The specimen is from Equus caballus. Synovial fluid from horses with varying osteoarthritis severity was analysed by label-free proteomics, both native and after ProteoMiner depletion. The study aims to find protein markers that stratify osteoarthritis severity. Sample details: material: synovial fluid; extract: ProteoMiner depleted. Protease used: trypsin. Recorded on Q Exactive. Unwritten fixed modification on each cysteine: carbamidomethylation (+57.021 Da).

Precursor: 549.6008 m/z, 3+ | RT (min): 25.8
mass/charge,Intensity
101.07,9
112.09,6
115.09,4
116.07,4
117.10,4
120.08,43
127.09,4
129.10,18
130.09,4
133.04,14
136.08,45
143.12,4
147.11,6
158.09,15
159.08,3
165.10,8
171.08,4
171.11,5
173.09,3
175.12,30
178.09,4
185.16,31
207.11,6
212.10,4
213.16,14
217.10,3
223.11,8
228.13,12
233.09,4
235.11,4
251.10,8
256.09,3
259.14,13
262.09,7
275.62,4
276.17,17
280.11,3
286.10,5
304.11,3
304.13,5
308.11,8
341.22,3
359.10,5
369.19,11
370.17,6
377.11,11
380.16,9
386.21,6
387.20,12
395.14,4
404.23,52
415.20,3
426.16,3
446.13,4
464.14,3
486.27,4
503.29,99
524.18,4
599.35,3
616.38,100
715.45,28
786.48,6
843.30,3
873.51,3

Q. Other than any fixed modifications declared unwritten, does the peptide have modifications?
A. No, there is none to report.

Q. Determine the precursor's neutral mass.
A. That works out to 1645.781 Da: (m/z − 1.00728) × 3.

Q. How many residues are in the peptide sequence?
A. It contains 14 residues.

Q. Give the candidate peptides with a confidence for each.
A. YSFCTDSAVLVQTR (confidence 99%)

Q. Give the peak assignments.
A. {"y1": 175.12, "y2": 276.17, "y3": 404.23, "y4": 503.29, "y5": 616.38, "y6": 715.45, "y7": 786.48, "y8": 873.51, "b2": 251.10, "y1-NH3": 158.09, "y2-NH3": 259.14, "y3-H2O": 386.21, "y3-NH3": 387.20, "y4-NH3": 486.27, "y5-NH3": 599.35, "b2-H2O": 233.09, "b3-H2O": 380.16, "b7-H2O": 843.30, "a2": 223.11, "a3": 370.17, "internal-AV-CO": 143.12, "internal-SA": 159.08, "internal-AV": 171.11, "internal-VL-CO": 185.16, "internal-SF-CO": 207.11, "internal-VL": 213.16, "internal-SF-H2O": 217.10, "internal-VQ": 228.13, "internal-SF": 235.11, "internal-CT": 262.09, "internal-FC-CO": 280.11, "internal-TDS-H2O": 286.10, "internal-TDS": 304.11, "internal-FC": 308.11, "internal-LVQ": 341.22, "internal-CTD-H2O": 359.10, "internal-CTD": 377.11, "internal-SFC": 395.14, "internal-CTDS": 464.14, "internal-FCTD": 524.18, "Q immonium": 101.07, "R-NH3 immonium": 112.09, "F immonium": 120.08, "C(cam) immonium": 133.04, "Y immonium": 136.08}